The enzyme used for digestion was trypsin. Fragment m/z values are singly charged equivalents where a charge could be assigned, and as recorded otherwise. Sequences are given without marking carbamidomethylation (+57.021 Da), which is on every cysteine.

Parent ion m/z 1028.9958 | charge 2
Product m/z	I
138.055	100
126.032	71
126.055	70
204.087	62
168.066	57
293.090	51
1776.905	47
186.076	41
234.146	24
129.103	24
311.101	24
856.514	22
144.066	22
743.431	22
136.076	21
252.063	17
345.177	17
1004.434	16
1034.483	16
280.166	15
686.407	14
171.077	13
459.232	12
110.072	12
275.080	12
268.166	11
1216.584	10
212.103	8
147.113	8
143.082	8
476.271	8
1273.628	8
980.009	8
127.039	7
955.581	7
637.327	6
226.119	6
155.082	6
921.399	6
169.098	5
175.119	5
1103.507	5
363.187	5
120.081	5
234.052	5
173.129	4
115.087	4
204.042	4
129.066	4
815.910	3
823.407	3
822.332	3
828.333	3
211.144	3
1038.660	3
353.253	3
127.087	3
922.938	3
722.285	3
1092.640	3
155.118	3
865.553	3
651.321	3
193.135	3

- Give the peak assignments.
  147.113 → y1 +K
234.146 → y2 +S
363.187 → y3 +E
476.271 → y4 +I
686.407 → y6 +PL
743.431 → y7 +G
856.514 → y8 +L
955.581 → y9 +V
1092.640 → y10 +H
1776.905 → y16
129.103 → y1-H2O
345.177 → y3-H2O
280.166 → b3-H3PO4
1004.434 → b9-H3PO4
1103.507 → b10-H3PO4
1216.584 → b11-H3PO4
980.009 → precursor-H3PO4++
268.166 → int. LGP
110.072 → immonium H

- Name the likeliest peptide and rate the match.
  S[Phospho]LPNCGQQHVLGPLIESK
Certainty: 99%